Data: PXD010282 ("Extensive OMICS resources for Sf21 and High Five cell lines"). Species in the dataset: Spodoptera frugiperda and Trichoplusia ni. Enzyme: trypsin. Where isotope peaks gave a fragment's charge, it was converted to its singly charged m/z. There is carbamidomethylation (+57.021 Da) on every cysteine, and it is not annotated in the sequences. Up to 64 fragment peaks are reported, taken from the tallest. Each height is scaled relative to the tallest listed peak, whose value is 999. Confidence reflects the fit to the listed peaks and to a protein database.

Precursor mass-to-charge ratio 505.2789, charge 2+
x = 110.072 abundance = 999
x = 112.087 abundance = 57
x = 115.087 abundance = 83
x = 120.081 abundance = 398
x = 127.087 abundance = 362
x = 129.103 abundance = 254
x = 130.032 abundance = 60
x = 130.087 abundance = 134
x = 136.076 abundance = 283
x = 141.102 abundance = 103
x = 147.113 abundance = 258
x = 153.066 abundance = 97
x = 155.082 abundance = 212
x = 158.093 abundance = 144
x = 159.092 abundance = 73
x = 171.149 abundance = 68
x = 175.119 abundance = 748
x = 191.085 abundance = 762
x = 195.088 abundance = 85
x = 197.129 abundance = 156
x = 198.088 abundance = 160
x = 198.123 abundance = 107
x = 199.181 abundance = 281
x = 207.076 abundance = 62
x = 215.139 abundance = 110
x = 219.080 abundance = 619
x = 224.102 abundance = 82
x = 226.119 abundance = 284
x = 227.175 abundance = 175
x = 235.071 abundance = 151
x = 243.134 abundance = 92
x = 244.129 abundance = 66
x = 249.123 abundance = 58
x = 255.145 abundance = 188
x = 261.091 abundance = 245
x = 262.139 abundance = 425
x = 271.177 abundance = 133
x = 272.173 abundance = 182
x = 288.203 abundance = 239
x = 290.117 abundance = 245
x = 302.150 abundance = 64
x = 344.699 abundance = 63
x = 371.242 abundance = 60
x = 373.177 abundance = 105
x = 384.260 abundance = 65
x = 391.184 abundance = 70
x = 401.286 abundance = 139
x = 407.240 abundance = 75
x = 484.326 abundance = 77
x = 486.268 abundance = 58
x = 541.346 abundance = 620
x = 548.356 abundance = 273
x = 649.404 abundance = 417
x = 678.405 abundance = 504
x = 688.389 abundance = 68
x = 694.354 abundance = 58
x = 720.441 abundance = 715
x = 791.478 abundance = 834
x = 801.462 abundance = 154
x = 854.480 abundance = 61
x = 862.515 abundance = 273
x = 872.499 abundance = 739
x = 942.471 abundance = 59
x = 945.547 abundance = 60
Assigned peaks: y1+ at 175.119, y2+ at 288.203, y3+ at 401.286, y4+ at 548.356, y5+ at 649.404, y6+ at 720.441, y7+ at 791.478, y8+ at 862.515, b2+ at 219.080, b3+ at 290.117, y1-NH3+ at 158.093, y2-NH3+ at 271.177, y3-NH3+ at 384.260, b2-CH4SO+ at 155.082, b3-CH4SO+ at 226.119, a2+ at 191.085, int LL-CO at 199.181, int LL at 227.175, int AAT at 244.129, int TF at 249.123, imm(R-NH3) at 112.087, imm(F) at 120.081
Hits:
1) M(+15.99)AAATFLLR (99%)
Modifications: oxidation on M1 | Molecular formula: C45H76N12O12S | Calculated monoisotopic mass: 1008.5426 Da | Precursor error: +0.6 ppm | Explained intensity: 48% | Bond coverage: 8 of 8 | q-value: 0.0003 | Measured neutral mass: 1008.543 Da | Order not shown by the fragments: none